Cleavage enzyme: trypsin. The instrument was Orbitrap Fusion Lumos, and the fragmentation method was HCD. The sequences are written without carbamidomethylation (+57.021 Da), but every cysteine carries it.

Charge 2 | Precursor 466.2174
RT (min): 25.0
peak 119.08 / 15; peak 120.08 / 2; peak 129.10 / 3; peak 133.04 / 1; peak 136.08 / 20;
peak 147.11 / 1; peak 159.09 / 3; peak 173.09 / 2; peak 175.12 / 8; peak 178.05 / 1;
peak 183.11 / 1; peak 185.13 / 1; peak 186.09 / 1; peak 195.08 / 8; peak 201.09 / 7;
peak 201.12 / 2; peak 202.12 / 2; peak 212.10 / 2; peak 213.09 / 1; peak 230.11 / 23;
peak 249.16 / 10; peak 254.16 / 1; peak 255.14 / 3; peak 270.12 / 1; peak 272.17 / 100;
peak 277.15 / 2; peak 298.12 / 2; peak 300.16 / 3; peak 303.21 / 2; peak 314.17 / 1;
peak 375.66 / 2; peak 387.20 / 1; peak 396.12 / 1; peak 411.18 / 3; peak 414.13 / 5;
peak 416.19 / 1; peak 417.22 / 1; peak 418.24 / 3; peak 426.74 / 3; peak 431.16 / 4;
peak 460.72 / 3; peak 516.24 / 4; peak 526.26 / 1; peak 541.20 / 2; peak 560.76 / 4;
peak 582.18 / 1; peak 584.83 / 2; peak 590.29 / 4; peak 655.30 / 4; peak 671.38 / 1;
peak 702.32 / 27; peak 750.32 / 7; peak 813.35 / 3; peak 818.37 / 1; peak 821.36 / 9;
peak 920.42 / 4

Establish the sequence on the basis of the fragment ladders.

Since the precursor at m/z 466.2174 has charge 2+, its neutral mass is 930.420 Da.

The y ions, taken from the C-terminus, build up from water plus a proton (19.018):
y1 175.12: +156.10 = R
y2 272.17: +97.05 = P
y3 387.20: +115.03 = D
y4 516.24: +129.04 = E
y5 702.32: +186.08 = W
The gap from the last y ion to the whole peptide (MH+) is 229.11, which corresponds to perhaps Q + T (order unknown)

Reading the b ions from the N-terminus, with a proton (1.007) as the start:
b2 230.11: +229.10 = perhaps Q + T (order unknown)
b3 416.19: +186.08 = W

That gives {229.10}WEDPR; these steps do not settle the rest.

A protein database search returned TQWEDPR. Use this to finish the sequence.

229.10: TQ, 229.106 by calculation
Its calculated mass is 930.420 Da, and the precursor gives 930.420.

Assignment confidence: 99%
Assignments:
| m/z | ion |
|---|---|
| 175.12 | y1 |
| 272.17 | y2 |
| 387.20 | y3 |
| 516.24 | y4 |
| 702.32 | y5 |
| 230.11 | b2 |
| 416.19 | b3 |
| 254.16 | y2-H2O |
| 255.14 | y2-NH3 |
| 813.35 | y6-NH3 |
| 212.10 | b2-H2O |
| 213.09 | b2-NH3 |
| 202.12 | a2 |
| 431.16 | int WED |
| 159.09 | imm. W |